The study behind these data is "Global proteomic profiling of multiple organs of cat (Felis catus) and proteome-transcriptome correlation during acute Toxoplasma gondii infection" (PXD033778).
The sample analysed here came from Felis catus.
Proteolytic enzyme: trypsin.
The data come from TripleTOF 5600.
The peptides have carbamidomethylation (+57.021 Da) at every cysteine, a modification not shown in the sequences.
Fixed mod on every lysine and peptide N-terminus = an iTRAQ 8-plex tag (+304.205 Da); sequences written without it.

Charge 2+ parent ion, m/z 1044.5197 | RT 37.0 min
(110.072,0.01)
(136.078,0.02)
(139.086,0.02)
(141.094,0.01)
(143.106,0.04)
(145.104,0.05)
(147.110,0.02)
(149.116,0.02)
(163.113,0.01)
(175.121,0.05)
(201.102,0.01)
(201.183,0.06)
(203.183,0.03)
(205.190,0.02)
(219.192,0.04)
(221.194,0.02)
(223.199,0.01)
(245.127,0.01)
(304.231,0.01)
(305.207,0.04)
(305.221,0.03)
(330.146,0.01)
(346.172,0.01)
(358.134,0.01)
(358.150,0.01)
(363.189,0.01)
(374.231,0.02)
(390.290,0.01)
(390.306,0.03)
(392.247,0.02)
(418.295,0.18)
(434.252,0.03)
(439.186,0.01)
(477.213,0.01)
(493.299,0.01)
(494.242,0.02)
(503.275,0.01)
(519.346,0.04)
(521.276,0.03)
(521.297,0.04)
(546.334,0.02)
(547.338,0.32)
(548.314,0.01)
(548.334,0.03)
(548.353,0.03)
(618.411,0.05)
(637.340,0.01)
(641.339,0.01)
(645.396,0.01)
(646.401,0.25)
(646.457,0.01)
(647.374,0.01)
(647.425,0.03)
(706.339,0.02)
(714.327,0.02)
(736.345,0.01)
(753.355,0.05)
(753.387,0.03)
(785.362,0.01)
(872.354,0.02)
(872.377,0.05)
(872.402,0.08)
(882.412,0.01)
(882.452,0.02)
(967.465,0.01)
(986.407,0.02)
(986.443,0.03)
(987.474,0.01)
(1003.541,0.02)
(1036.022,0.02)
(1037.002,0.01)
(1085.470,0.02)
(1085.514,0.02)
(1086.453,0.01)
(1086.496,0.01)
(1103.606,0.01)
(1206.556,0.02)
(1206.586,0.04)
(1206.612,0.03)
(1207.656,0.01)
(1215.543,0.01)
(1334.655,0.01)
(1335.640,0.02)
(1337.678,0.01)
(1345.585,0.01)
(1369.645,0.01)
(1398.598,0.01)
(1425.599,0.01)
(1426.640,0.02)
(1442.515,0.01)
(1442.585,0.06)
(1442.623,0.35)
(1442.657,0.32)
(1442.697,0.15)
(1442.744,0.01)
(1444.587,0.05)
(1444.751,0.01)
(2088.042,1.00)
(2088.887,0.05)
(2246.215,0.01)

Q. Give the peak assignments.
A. 175.121: y1 | 494.242: y4 | 714.327: y6 | 785.362: y7 | 872.402: y8 | 986.443: y9 | 1085.514: y10 | 1345.585: y12 | 1442.657: y13 | 418.295: b1 | 547.338: b2 | 646.401: b3 | 1003.541: b6 | 245.127: y2-NH3 | 346.172: y3-NH3 | 477.213: y4-NH3 | 1425.599: y13-NH3 | 390.306: a1 | 519.346: a2 | 618.411: a3 | 1036.022: parent-NH3^2 | 2088.042: parent | 136.078: imm. Y

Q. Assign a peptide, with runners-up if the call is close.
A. LEVPMEVNSAGYMTSR (high, 99%)

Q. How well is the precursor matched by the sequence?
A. Calculated m/z: 1044.5240; error: -4.1 ppm.

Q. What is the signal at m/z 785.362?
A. m/z 785.362 is y7: the last 7 residues (AGYMTSR), charge 1+.